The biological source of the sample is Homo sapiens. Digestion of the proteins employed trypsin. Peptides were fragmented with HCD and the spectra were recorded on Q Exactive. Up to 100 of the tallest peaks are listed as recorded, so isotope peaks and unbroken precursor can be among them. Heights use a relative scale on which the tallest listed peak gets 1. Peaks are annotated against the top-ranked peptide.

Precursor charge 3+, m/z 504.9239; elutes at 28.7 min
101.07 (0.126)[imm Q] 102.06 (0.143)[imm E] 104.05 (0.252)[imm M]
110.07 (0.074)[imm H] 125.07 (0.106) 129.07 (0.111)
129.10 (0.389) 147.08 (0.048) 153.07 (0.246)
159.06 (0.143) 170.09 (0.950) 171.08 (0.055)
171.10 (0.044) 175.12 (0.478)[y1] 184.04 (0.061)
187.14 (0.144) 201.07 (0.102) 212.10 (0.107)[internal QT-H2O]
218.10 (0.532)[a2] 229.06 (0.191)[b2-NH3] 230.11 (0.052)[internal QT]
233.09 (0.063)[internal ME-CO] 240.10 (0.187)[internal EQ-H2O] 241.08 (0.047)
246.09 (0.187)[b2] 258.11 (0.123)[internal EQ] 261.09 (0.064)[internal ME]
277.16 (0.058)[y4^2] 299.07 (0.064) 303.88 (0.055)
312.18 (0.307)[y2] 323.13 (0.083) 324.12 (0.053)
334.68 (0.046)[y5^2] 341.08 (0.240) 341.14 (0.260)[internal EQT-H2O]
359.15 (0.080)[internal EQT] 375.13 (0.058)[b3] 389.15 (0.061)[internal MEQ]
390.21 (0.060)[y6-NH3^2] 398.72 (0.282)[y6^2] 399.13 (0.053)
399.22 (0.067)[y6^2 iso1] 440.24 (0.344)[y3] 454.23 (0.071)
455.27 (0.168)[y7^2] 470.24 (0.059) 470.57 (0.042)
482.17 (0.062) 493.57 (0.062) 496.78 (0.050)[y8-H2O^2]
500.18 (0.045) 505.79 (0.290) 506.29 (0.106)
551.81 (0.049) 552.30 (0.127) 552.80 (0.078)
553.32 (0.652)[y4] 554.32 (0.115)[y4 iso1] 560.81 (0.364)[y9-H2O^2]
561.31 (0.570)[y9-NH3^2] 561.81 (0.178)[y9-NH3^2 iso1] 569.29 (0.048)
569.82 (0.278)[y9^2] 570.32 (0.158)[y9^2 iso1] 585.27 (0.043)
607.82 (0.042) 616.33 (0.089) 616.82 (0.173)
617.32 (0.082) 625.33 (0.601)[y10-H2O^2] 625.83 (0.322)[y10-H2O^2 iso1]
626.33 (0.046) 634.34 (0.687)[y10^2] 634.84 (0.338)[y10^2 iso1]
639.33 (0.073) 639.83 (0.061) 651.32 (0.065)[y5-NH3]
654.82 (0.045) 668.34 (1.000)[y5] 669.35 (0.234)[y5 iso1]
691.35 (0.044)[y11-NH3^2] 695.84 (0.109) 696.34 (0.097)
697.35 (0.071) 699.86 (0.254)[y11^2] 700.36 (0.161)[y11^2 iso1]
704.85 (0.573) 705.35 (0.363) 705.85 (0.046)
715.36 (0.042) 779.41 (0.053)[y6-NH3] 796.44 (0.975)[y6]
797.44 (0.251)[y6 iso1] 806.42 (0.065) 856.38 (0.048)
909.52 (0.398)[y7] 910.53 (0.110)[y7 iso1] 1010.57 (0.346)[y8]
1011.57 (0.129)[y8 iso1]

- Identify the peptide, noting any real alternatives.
  NMEQTIKDLQHR
P(correct): 99%

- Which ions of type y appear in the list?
  y1, y2, y3, y4, y5, y6, y7, y8, y9, y10 and y11.

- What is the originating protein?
  Myosin-6 (MYH6, P13533), residues 1787 to 1798; it is shared, with other genes numbering 1.

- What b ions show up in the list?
  b2 and b3.

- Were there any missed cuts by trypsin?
  It contains 1, located after K7.